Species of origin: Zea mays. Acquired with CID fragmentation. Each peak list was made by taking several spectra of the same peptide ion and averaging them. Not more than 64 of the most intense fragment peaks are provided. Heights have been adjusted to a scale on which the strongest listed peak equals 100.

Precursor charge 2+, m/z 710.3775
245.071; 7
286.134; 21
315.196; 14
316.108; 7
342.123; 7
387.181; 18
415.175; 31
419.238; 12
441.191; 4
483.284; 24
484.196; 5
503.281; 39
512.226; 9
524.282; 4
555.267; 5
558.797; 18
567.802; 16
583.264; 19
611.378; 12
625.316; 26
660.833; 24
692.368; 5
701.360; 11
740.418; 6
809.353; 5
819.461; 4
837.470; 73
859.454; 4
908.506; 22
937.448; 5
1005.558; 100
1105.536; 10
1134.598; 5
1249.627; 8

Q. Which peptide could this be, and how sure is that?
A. VADEPAPEKPAPAK
Probability: 99%

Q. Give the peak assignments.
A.
315.196 → y3 +PAK
483.284 → y5 +PA
611.378 → y6 +K
740.418 → y7 +E
837.470 → y8 +P
419.238 → y8++
908.506 → y9 +A
1005.558 → y10 +P
503.281 → y10++
1134.598 → y11 +E
567.802 → y11++
1249.627 → y12 +D
625.316 → y12++
660.833 → y13++ +A
286.134 → b3 +VAD
415.175 → b4 +E
512.226 → b5 +P
583.264 → b6 +A
809.353 → b8 +PE
937.448 → b9 +K
1105.536 → b11 +PA
819.461 → y8-H2O
558.797 → y11-H2O++
387.181 → a4
555.267 → a6
701.360 → precursor-H2O++
245.071 → internal-DE
316.108 → internal-ADE
342.123 → internal-DEP

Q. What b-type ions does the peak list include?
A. b3, b4, b5, b6, b8, b9 and b11.